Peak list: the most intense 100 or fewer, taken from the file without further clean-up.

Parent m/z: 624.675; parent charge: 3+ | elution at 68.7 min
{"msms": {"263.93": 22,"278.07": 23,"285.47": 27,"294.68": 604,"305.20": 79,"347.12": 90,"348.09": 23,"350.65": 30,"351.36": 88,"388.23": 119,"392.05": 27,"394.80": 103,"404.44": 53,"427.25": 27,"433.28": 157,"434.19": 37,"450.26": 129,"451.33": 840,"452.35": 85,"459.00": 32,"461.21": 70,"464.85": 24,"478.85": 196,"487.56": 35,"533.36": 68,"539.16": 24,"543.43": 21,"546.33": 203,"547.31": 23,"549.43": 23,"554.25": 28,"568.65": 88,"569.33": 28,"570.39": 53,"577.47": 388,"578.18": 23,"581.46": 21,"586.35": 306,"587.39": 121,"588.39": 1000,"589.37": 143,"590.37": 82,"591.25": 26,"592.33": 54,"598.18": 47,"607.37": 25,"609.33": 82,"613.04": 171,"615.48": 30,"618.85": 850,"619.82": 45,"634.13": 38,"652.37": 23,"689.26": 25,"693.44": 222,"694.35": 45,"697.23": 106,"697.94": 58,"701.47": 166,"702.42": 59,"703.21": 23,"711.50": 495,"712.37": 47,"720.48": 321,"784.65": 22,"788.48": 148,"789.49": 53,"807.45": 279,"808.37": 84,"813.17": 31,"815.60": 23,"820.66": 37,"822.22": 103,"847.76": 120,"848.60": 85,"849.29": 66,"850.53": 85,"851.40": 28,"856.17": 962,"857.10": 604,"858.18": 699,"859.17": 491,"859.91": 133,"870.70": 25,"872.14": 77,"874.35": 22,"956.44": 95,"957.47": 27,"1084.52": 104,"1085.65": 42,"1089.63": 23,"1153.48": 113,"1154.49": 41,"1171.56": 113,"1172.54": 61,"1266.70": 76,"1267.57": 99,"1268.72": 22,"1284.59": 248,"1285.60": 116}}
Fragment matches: 451.33 (y1 +K(tmtpro)); 588.39 (y2 +H); 294.68 (y2^2+); 701.47 (y3 +L); 351.36 (y3^2+); 788.48 (y4 +S); 394.80 (y4^2+); 533.36 (y6^2+ +C(mmts)Q); 720.48 (y9^2+ +LFN); 433.28 (b1 +(tmtpro)-Q); 546.33 (b2 +L); 693.44 (b3 +F); 807.45 (b4 +N); 956.44 (b5 +C(mmts)); 478.85 (b5^2+); 1084.52 (b6 +Q); 1171.56 (b7 +S); 586.35 (b7^2+); 1284.59 (b8 +L); 711.50 (b9^2+ +H); 570.39 (y2-H2O); 577.47 (b7-H2O^2+); 1267.57 (b8-NH3); 450.26 (y5-NH3^2+ or y5-H2O^2+); 618.85 (precursor-H2O^3+); 434.19 (b1 M+1); 452.35 (y1 M+1); 547.31 (b2 M+1); 589.37 (y2 M+1); 694.35 (b3 M+1); 808.37 (b4 M+1); 957.47 (b5 M+1); 1085.65 (b6 M+1); 1172.54 (b7 M+1); 1268.72 (b8-NH3 M+1); 1285.60 (b8 M+1)
Possible identities:
#1 (tmtpro)-QLFNC(mmts)QSLHK(tmtpro)	99%
Mods: a TMTpro tag on the N-terminus, methylthio (MMTS) blocking on C5 and a TMTpro tag on K10
Elemental formula: C70[13C]14H136N18[15N]4O21S2
Calculated mass: 1871.0043 Da
Explained intensity: 57%
Bonds covered: 9 of 9
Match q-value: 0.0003
Source protein: Erbin (ERBIN, Q96RT1)
Position in protein: 64-73
Organism: Homo sapiens
Observed mass: 1871.003 Da
Order taken from the database: none

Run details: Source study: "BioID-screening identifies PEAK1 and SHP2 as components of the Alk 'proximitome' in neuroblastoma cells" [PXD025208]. Source species: Homo sapiens. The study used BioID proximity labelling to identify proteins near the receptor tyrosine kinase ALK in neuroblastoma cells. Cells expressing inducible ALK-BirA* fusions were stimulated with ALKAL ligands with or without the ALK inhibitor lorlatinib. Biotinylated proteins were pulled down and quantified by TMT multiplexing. Digestion enzyme: trypsin. Fragmentation by CID; spectra measured on Orbitrap Fusion Lumos. Expect fragment mass errors of up to 0.5 m/z.